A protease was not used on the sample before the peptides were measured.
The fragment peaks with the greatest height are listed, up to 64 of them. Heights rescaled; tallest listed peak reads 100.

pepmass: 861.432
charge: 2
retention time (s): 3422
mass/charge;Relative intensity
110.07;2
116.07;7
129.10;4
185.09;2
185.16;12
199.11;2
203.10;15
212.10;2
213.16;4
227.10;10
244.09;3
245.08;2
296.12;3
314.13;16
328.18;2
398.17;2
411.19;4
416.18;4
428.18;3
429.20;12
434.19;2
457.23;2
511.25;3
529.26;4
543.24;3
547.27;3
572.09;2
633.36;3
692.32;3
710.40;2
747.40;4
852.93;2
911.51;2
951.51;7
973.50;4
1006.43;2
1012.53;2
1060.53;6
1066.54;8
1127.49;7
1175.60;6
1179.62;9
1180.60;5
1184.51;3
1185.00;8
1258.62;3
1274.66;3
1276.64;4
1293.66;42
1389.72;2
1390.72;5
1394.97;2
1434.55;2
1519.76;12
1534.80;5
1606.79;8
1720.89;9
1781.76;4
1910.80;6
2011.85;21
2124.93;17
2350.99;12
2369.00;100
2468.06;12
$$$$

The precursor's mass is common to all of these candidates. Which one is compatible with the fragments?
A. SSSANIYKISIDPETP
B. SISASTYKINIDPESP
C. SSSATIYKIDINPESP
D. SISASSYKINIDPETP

Candidate C. The b and y ion matches total 3 for A, 12 for B, 16 for C and 3 for D.

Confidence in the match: 99%
Matched peaks:
m/z 116.07: y1
m/z 185.09: y2-18
m/z 203.10: y2
m/z 244.09: b3-18
m/z 314.13: y3-18
m/z 411.19: y4-18
m/z 416.18: b5-18
m/z 428.18: int NPES
m/z 429.20: y4
m/z 434.19: b5
m/z 529.26: b6-18
m/z 543.24: y5
m/z 547.27: b6
m/z 692.32: b7-18
m/z 951.51: b9
m/z 1012.53: y9
m/z 1066.54: b10
m/z 1175.60: y10
m/z 1179.62: b11
m/z 1276.64: b12-17
m/z 1293.66: b12
m/z 1389.72: y12
m/z 1390.72: b13
m/z 1519.76: b14
m/z 1606.79: b15